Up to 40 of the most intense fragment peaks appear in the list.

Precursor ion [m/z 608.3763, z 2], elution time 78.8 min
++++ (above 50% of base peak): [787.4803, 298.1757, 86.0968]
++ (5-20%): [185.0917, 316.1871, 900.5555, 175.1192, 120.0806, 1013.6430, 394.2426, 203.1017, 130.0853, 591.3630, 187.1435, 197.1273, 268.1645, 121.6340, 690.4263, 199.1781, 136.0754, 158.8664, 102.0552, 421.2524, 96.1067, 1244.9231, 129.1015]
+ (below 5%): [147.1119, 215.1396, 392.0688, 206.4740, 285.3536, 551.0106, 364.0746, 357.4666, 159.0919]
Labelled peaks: y1 +R (175.1192), y3 +FV (421.2524), y5 +AV (591.3630), y6 +V (690.4263), y7 +P (787.4803), y7^2+ (394.2426), y8 +L (900.5555), y9 +L (1013.6430), b2 +TT (203.1017), b3 +L (316.1871), b2-18 (185.0917), b3-18 (298.1757), TL-28 internal (187.1435), PV internal (197.1273), TL internal (215.1396), PVA internal (268.1645), L/I immonium (86.0968), F immonium (120.0806)
Peptide: TTLLPVAVFVR
ID confidence: 99%
Not ruled out: none close
PTMs: none
Chemical formula: C58H98N14O14
Explained intensity: 80%
Cleavages seen: 7 of 10
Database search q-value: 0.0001
Protein's organism: Aspergillus brasiliensis
Observed mass: 1214.738 Da

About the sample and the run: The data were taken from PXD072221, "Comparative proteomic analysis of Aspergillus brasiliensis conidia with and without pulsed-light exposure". The specimen is from Aspergillus brasiliensis CBS 101740. Recorded for this sample: strain: CBS 101740; material: conidia; treatment: pulsed light; dose: 1.24 J/cm2. The proteins were cleaved with trypsin. Instrument | Q Exactive HF.